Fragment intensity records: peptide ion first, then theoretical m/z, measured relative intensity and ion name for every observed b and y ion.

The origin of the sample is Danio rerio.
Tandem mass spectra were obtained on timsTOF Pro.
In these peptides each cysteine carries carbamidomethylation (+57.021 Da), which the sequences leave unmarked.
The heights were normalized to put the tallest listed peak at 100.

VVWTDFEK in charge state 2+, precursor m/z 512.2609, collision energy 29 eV
```text
> 276.155 15 y(2)
> 423.224 51 y(3)
> 486.271 4 b(4)
> 538.251 59 y(4)
> 639.298 24 y(5)
> 825.378 100 y(6)
> 924.446 18 y(7)
```

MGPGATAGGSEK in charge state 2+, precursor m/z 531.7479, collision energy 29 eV
```text
> 276.155 26 y(2)
> 286.122 16 b(3)
> 343.143 5 b(4)
> 363.187 26 y(3)
> 414.181 15 b(5)
> 420.209 13 y(4)
> 477.230 54 y(5)
> 515.228 20 b(6)
> 548.267 23 y(6)
> 643.287 5 b(8)
> 649.315 100 y(7)
> 720.352 53 y(8)
> 777.374 21 y(9)
> 874.427 19 y(10)
> 931.448 34 y(11)
```

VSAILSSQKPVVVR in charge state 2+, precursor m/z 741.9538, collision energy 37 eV
```text
> 187.108 52 b(2)
> 258.145 19 b(3)
> 371.229 87 b(4)
> 472.324 100 y(4)
> 484.313 35 b(5)
> 569.377 83 y(5)
> 571.345 42 b(6)
> 658.377 67 b(7)
> 697.472 37 y(6)
> 786.436 21 b(8)
> 912.562 21 y(8)
> 999.595 44 y(9)
> 1112.679 17 y(10)
> 1209.720 17 b(12)
```

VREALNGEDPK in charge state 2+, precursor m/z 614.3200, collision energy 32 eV
```text
> 244.166 39 y(2)
> 359.193 25 y(3)
> 385.219 33 b(3)
> 545.257 5 y(5)
> 569.341 20 b(5)
> 659.299 12 y(6)
> 683.383 23 b(6)
> 740.405 10 b(7)
> 843.421 16 y(8)
> 869.448 21 b(8)
> 972.463 4 y(9)
> 984.474 100 b(9)
> 1128.564 13 y(10)
```

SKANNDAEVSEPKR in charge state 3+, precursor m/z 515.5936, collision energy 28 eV
```text
> 200.637 7 y(3)^2+
> 216.134 5 b(2)
> 258.132 4 b(5)^2+
> 287.171 5 b(3)
> 303.214 5 y(2)
> 308.674 8 y(5)^2+
> 315.646 14 b(6)^2+
> 351.164 1 b(7)^2+
> 358.208 7 y(6)^2+
> 400.267 60 y(3)
> 401.214 5 b(4)
> 415.686 8 b(8)^2+
> 458.248 9 y(8)^2+
> 465.220 3 b(9)^2+
> 508.736 10 b(10)^2+
> 515.257 19 b(5)
> 515.762 12 y(9)^2+
> 529.309 26 y(4)
> 572.783 11 y(10)^2+
> 616.341 100 y(5)
> 629.805 1 y(11)^2+
> 630.284 19 b(6)
> 665.323 8 y(12)^2+
> 685.831 6 b(13)^2+
> 701.321 9 b(7)
> 715.410 26 y(6)
> 729.371 5 y(13)^2+
> 830.364 14 b(8)
> 844.452 21 y(7)
> 915.489 3 y(8)
> 929.432 7 b(9)
> 1016.464 3 b(10)
> 1030.516 9 y(9)
> 1144.559 6 y(10)
> 1145.507 2 b(11)
```